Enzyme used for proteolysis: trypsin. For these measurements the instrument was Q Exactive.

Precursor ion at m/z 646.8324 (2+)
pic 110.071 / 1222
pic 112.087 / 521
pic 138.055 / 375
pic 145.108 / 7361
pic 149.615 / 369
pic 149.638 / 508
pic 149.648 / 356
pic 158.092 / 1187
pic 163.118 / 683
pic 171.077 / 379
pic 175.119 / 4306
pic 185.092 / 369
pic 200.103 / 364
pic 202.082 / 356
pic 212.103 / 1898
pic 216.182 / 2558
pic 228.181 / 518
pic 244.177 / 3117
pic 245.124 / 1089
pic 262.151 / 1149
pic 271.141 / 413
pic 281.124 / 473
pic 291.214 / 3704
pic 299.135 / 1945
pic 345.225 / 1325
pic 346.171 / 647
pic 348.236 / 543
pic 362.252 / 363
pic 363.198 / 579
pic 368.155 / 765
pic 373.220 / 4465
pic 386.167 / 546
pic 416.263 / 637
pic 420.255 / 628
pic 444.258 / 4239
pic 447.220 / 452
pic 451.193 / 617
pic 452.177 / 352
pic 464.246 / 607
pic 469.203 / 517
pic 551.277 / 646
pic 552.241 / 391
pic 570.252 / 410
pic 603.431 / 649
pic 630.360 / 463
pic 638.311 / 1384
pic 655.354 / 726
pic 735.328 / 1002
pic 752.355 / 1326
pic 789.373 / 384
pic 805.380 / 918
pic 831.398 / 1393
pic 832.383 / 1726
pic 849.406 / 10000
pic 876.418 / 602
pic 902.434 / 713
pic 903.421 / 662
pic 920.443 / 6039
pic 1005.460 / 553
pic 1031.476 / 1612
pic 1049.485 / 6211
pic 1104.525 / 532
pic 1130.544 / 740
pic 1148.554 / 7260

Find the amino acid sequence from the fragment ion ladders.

Neutral precursor mass: 1291.650 Da, from m/z 646.8324 at charge 2+.

y fragments, read from the C-terminus, starting with one water and one proton (19.018):
y1 175.119: +156.101 = R
y2 262.151: +87.032 = S
y3 363.198: +101.047 = T
y4 464.246: +101.048 = T
y5 551.277: +87.031 = S
y6 638.311: +87.034 = S
y7 752.355: +114.044 = N
y8 849.406: +97.051 = P
y9 920.443: +71.037 = A
y10 1049.485: +129.042 = E
Step from the final y ion to the whole peptide (MH+): 243.17 = V with the terminal +144.10

b ions read from the N-terminal end; the starting point is a proton (1.007):
b1 244.177: +243.170 = V with the terminal +144.10
b2 373.220: +129.043 = E
b3 444.258: +71.038 = A
b5 655.354: +211.096 = a mass that would fit N + P

The assignment is (itraq4)-VEAPNSSTTSR, and calculation gives its mass as 1291.649 Da.

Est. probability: 99%
Fragment assignments: 849.406 (y8); 145.108 (cleaved tag); 1049.485 (y10); 920.443 (y9); 373.220 (b2); 175.119 (y1); 444.258 (b3); 244.177 (b1); 216.182 (a1); 299.135 (int. PNS); 212.103 (int. PN); 832.383 (y8-NH3); 1031.476 (y10-H2O); 831.398 (y8-H2O); 638.311 (y6); 752.355 (y7); 345.225 (a2); 158.092 (y1-NH3); 262.151 (y2); 245.124 (y2-NH3); 735.328 (y7-NH3); 655.354 (b5); 902.434 (y9-H2O); 903.421 (y9-NH3); 346.171 (y3-NH3); 551.277 (y5); 416.263 (a3); 464.246 (y4); 363.198 (y3); 386.167 (int. PNSS); 112.087 (imm R-NH3); 281.124 (int. PNS-H2O); 447.220 (y4-NH3); 202.082 (int. NS)